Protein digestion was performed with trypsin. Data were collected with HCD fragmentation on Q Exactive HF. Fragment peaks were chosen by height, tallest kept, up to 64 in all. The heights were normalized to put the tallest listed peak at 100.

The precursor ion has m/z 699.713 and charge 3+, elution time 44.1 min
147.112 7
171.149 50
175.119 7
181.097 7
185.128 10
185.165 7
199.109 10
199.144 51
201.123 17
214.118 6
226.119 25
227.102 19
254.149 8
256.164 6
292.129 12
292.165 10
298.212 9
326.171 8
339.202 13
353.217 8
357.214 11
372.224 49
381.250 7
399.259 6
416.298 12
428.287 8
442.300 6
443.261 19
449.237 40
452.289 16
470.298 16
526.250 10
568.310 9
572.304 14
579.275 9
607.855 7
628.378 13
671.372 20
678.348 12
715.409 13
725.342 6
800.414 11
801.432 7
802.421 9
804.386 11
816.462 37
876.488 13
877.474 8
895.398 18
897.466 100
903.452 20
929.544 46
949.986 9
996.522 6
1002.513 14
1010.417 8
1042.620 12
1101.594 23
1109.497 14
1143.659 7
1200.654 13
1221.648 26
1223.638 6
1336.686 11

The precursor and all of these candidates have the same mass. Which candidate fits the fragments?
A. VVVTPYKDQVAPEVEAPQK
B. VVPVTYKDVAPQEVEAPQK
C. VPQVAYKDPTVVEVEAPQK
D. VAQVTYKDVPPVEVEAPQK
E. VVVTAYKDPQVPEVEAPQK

VVVTAYKDPQVPEVEAPQK, candidate E. b and y ion matches: 13 for A, 8 for B, 6 for C, 8 for D and 18 for E.

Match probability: 99%
Annotation: 147.112 y1; 171.149 a2; 199.109 internal PE-CO; 199.144 b2; 201.123 internal VT; 226.119 internal PQ; 227.102 internal PE; 292.165 internal YK; 298.212 b3; 326.171 internal VPE; 372.224 y3; 381.250 b4-H2O; 399.259 b4; 442.300 a5; 443.261 y4; 449.237 y8++; 452.289 b5-H2O; 470.298 b5; 526.250 internal PEVEA; 572.304 y5; 671.372 y6; 800.414 y7; 876.488 b8; 897.466 y8; 949.986 y17++; 1101.594 b10; 1200.654 b11; 1221.648 y11; 1336.686 y12
Likely also present: IAATILTSPDLRK [z=2] - 185.128 b2; 256.164 b3; 357.214 b4; 416.298 y3; 628.378 y5; 715.409 y6; 816.462 y7; 929.544 y8; 1042.620 y9